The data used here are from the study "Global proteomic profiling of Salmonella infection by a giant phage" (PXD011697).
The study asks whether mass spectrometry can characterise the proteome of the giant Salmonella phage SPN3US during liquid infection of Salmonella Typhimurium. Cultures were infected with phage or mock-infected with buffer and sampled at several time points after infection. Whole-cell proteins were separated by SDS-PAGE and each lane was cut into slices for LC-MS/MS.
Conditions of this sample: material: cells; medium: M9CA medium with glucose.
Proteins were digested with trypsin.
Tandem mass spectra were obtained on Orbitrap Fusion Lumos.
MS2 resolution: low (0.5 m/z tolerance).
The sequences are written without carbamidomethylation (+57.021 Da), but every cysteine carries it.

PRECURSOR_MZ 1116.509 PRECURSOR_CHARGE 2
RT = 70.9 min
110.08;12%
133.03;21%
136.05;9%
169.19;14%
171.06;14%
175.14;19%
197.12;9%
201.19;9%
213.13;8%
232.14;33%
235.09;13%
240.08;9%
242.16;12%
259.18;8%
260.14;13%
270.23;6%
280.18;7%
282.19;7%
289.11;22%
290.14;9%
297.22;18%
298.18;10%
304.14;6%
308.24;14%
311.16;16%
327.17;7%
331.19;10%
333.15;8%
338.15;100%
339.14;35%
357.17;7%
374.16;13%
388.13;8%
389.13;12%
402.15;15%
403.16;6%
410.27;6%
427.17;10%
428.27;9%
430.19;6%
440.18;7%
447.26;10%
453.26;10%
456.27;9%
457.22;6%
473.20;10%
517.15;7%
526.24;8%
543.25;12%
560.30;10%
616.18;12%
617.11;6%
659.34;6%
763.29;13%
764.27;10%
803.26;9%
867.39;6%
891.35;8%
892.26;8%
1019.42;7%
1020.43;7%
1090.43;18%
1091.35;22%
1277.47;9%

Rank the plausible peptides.
IGACVEGGPDSVAQQFYDYR
Probability: 0.99

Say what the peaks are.
m/z 338.15: y2
m/z 175.14: y1
m/z 1090.43: y8
m/z 402.15: b4
m/z 171.06: b2
m/z 763.29: y5
m/z 374.16: a4
m/z 616.18: y4
m/z 242.16: b3
m/z 453.26: y3
m/z 473.20: a5
m/z 136.05: immonium Y
m/z 891.35: y6
m/z 1019.42: y7
m/z 659.34: a7
m/z 617.11: y4 M+1

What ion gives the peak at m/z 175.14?
The peak at m/z 175.14 comes from y1, that is, the last residue (R), charge 1+.

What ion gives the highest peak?
m/z 338.15 corresponds to y2, i.e. the last 2 residues (YR), charge 1+.

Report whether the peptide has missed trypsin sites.
No missed sites.